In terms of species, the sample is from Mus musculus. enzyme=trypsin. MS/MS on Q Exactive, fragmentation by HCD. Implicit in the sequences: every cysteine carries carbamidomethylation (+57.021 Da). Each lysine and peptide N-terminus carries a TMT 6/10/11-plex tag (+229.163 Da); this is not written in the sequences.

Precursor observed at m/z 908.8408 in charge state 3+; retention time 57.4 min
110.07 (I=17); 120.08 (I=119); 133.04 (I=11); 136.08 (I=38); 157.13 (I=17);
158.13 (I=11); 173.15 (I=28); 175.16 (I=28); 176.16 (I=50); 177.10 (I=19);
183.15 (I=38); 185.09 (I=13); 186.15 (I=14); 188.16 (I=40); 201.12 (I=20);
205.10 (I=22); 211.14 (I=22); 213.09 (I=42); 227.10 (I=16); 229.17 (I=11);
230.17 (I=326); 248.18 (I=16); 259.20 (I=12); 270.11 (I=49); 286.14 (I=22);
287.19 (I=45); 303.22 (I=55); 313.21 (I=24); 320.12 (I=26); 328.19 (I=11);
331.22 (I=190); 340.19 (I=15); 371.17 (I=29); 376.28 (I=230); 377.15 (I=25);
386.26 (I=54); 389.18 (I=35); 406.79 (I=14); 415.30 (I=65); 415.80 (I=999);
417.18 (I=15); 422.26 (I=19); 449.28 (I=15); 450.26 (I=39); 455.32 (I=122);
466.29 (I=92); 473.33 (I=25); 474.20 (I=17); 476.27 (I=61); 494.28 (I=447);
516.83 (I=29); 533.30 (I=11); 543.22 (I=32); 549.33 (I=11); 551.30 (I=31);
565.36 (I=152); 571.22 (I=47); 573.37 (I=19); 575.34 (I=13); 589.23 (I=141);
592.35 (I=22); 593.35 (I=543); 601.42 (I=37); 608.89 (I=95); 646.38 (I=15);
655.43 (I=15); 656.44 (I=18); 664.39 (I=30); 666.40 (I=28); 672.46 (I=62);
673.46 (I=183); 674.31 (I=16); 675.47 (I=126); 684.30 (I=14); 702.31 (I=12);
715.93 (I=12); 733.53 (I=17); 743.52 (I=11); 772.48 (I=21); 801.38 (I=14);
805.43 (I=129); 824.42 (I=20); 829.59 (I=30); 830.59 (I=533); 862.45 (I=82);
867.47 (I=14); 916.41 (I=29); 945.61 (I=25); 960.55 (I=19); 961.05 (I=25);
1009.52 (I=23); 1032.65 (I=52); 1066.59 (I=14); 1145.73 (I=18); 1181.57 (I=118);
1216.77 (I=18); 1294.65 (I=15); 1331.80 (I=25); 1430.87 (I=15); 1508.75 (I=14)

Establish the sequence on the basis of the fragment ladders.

The 3+ precursor at m/z 908.8408 corresponds to a neutral mass of 2723.501 Da.

y ions, from the C-terminus, starting at water plus a proton (19.018):
y1 376.28: +357.26 = K(+229.16)
y2 733.53: +357.25 = K(+229.16)
y3 830.59: +97.06 = P
y4 945.61: +115.02 = D
y5 1032.65: +87.04 = S
y6 1145.73: +113.08 = L/I
y7 1216.77: +71.04 = A
y8 1331.80: +115.03 = D
y9 1430.87: +99.07 = V
Gap between the last y ion and the whole peptide (MH+): 1293.64 = a gap, not read here

The b ladder begins at 1.007 (a proton) and is read from the N-terminus:
b1 331.22: +330.21 = T with the terminal +229.16
b2 494.28: +163.06 = Y
b3 593.35: +99.07 = V
b5 805.43: +212.08 = a gap consistent with D + P
b6 862.45: +57.02 = G
b7 1009.52: +147.07 = F
b9 1181.57: +172.05 = a gap consistent with D + G
b10 1294.65: +113.08 = L/I
b12 1508.75: +214.10 = a gap consistent with D + V

These singly charged ions give only part of the sequence: TYV[212.08 Da]GF[172.05 Da]LVDALSDPKK. Leu and Ile weigh the same, so both are written L.

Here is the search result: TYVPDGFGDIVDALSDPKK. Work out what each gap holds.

PD weighs 212.080, for the gap of 212.08.
GD weighs 172.048, for the gap of 172.05.
Its calculated mass is 2723.499 Da, and the precursor gives 2723.501.

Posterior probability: 99%
Fragment matches: 120.08 is F immonium | 136.08 is Y immonium | 177.10 is int GF-CO | 185.09 is int PD-CO | 201.12 is int LS | 205.10 is int GF | 213.09 is int PD | 230.17 is intact tag | 270.11 is int PDG | 286.14 is int GDI | 303.22 is a1 | 320.12 is int DGF | 328.19 is int DIV | 331.22 is b1 | 376.28 is y1 | 377.15 is int DGFG | 415.80 is y3++ | 417.18 is int PDGF | 455.32 is int PK | 466.29 is a2 | 474.20 is int PDGFG | 476.27 is b2-H2O | 494.28 is b2 | 516.83 is y5++ | 565.36 is a3 | 573.37 is y6++ | 575.34 is b3-H2O | 589.23 is int PDGFGD | 593.35 is b3 | 608.89 is y7++ | 666.40 is y8++ | 715.93 is y9++ | 733.53 is y2 | 772.48 is y10++ | 805.43 is b5 | 830.59 is y3 | 862.45 is b6 | 945.61 is y4 | 960.55 is y14++ | 961.05 is y14++ isotope | 1009.52 is b7 | 1032.65 is y5 | 1066.59 is y16++ | 1145.73 is y6 | 1181.57 is b9 | 1216.77 is y7 | 1294.65 is b10 | 1331.80 is y8 | 1430.87 is y9 | 1508.75 is b12